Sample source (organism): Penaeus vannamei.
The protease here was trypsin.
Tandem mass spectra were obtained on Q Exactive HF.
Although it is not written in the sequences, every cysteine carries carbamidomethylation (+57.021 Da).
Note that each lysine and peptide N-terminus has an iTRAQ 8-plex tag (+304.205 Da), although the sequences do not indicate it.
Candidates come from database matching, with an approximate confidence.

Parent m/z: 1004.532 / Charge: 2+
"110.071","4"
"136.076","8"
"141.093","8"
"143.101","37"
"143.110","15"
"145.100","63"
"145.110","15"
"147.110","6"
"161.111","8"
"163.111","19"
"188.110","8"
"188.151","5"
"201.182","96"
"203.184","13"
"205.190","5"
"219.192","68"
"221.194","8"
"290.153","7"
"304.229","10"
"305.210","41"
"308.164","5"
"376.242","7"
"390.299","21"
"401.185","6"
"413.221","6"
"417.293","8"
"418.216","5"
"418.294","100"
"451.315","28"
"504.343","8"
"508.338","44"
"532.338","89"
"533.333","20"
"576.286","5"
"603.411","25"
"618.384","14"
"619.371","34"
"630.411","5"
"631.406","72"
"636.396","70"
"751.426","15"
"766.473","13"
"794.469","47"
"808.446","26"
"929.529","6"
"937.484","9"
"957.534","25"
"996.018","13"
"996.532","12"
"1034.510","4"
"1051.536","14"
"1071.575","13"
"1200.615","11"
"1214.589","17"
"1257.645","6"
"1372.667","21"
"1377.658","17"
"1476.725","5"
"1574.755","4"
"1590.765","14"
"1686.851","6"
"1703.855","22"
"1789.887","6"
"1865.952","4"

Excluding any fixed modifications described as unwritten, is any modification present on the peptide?
Yes. Reportable: deamidation on N9.

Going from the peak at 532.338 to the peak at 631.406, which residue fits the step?
The step is 99.068; valine (V) has residue mass 99.068 and matches it.

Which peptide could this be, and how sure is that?
INVYYNEGN(deam)QGK
How sure: 0.99

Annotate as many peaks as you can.
136.076 Y immonium; 305.210 cleaved tag; 390.299 a1; 418.294 b1; 451.315 y1; 504.343 a2; 508.338 y2; 532.338 b2; 603.411 a3; 618.384 y3-H2O; 619.371 y3-NH3; 631.406 b3; 636.396 y3; 751.426 y4; 766.473 a4; 794.469 b4; 808.446 y5; 937.484 y6; 957.534 b5; 996.018 prec-NH3(2+); 1034.510 y7-NH3; 1051.536 y7; 1071.575 b6; 1200.615 b7; 1214.589 y8; 1257.645 b8; 1372.667 b9; 1377.658 y9; 1476.725 y10; 1590.765 y11

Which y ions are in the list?
y1, y2, y3, y4, y5, y6, y7, y8, y9, y10 and y11.